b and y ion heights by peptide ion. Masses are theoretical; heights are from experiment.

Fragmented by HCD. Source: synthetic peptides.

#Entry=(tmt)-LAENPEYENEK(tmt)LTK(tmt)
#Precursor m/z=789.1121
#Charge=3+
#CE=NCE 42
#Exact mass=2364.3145
m/z	intensité	attribution
343.254	999	b1
376.276	430	y1
414.291	649	b2
474.336	110	y4^2+
477.323	350	y2
538.858	40	y5^2+
543.334	629	b3
590.407	220	y3
595.879	70	y6^2+
657.377	559	b4
660.400	40	y7^2+
741.932	50	y8^2+
754.430	40	b5
806.453	10	y9^2+
854.980	90	y10^2+
883.472	150	b6
888.464	30	b11^2+
912.001	20	y11^2+
947.665	40	y4
1012.041	20	y13^2+
1046.536	40	b7
1076.708	10	y5
1175.578	30	b8
1190.751	20	y6
1289.621	10	b9
1319.793	20	y7

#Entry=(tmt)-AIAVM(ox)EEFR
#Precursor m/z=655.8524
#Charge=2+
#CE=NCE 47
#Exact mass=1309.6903
m/z	intensité	attribution
175.119	729	y1
301.207	959	b1
322.187	829	y2
414.291	679	b2
451.230	170	y3
485.328	999	b3
580.273	100	y4
584.397	460	b4
731.432	20	b5

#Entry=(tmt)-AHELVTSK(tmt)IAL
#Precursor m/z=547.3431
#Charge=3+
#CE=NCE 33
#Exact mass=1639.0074
m/z	intensité	attribution
132.102	20	y1
203.139	40	y2
219.637	50	b2^2+
284.158	599	b3^2+
301.207	20	b1
316.223	30	y3
340.700	999	b4^2+
390.234	370	b5^2+
438.266	160	b2
440.758	100	b6^2+
484.274	30	b7^2+
567.309	310	b3
662.903	110	b8^2+
673.481	40	y4
680.393	190	b4
719.445	20	b9^2+
754.964	10	b10^2+
760.513	110	y5
779.461	50	b5
861.561	220	y6
960.629	50	y7

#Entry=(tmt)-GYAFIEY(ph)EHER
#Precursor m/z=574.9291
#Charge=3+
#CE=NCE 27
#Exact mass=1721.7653
m/z	intensité	attribution
175.119	100	y1
221.114	40	y3^2+
285.635	40	y4^2+
304.162	90	y2
407.150	150	y5^2+
441.220	120	y3
450.255	40	b2
471.671	230	y6^2+
521.292	450	b3
528.213	260	y7^2+
570.263	160	y4
601.748	50	y8^2+
668.361	999	b4
710.313	70	b9^2+
774.834	60	b10^2+
781.445	260	b5
813.293	340	y5
910.487	90	b6
942.335	500	y6
1055.419	100	y7

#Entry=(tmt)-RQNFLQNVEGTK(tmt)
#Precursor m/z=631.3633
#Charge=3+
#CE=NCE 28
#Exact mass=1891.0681
m/z	intensité	attribution
239.165	10	y2^2+
257.669	20	b2^2+
314.690	50	b3^2+
376.276	170	y1
381.732	10	y5^2+
386.271	20	b1
388.224	110	b4^2+
438.753	10	y6^2+
444.766	170	b5^2+
477.323	100	y2
502.782	10	y7^2+
508.796	500	b6^2+
534.345	639	y3
565.817	999	b7^2+
615.351	609	b8^2+
628.373	20	b3
663.387	689	y4
679.873	410	b9^2+
708.383	50	b10^2+
762.456	130	y5
775.441	30	b4
876.499	100	y6
888.525	40	b5
1004.557	30	y7
1016.584	40	b6

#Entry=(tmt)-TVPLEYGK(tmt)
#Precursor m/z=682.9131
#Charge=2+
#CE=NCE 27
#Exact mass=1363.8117
m/z	intensité	attribution
331.218	320	b1
376.276	40	y1
430.286	999	b2
433.297	100	y2
468.274	40	y6^2+
517.808	40	y7^2+
596.361	120	y3
640.423	20	b4
725.403	20	y4
769.466	40	b5
935.540	20	y6

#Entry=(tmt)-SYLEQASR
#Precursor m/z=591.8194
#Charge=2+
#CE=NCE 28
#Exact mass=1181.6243
m/z	intensité	attribution
175.119	929	y1
262.151	100	y2
317.202	450	b1
333.188	80	y3
461.247	999	y4
480.266	290	b2
590.289	210	y5
593.350	460	b3
703.373	170	y6
722.392	859	b4
850.451	380	b5
866.437	270	y7
921.488	400	b6
1008.520	370	b7

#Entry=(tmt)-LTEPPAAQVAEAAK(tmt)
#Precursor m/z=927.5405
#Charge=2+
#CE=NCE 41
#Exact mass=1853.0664
m/z	intensité	attribution
343.254	809	b1
376.276	569	y1
444.302	699	b2
447.313	380	y2
518.350	460	y3
573.345	999	b3
592.845	20	y10^2+
641.372	150	y11^2+
647.393	220	y4
670.397	200	b4
718.430	340	y5
767.450	10	b5
817.498	170	y6
838.487	110	b6
909.524	90	b7
945.557	60	y7
1016.594	80	y8
1037.583	80	b8
1087.631	40	y9
1136.651	30	b9
1184.684	100	y10
1207.688	20	b10
1281.736	170	y11
1336.731	20	b11

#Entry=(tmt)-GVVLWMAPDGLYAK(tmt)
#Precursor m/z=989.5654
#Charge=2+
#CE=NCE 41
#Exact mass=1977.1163
m/z	intensité	attribution
287.192	390	b1
376.276	340	y1
386.260	889	b2
447.313	260	y2
485.328	999	b3
598.413	879	b4
610.376	220	y3
723.460	30	y4
780.482	270	y5
784.492	340	b5
895.509	40	y6
915.532	180	b6
986.569	80	b7
992.561	210	y7
1063.599	80	y8
1194.639	40	y9
1380.718	20	y10

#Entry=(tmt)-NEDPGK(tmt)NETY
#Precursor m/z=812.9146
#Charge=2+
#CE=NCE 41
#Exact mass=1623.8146
m/z	intensité	attribution
283.129	10	y2
344.213	140	b1
473.256	160	b2
550.311	30	b6^2+
588.283	999	b3
607.333	30	b7^2+
671.854	60	b8^2+
685.335	20	b4
722.378	10	b9^2+
742.357	40	b5
883.472	50	y5
940.494	50	y6
1037.547	529	y7
1152.573	30	y8
1281.616	10	y9

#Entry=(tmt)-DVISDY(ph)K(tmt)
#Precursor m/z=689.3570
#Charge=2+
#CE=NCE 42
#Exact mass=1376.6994
m/z	intensité	attribution
345.197	999	b1
376.276	160	y1
444.266	559	b2
557.350	240	b3
619.305	240	y2
644.382	70	b4
734.332	50	y3
759.409	220	b5
821.364	140	y4
934.448	50	y5
1002.438	20	b6
1033.517	40	y6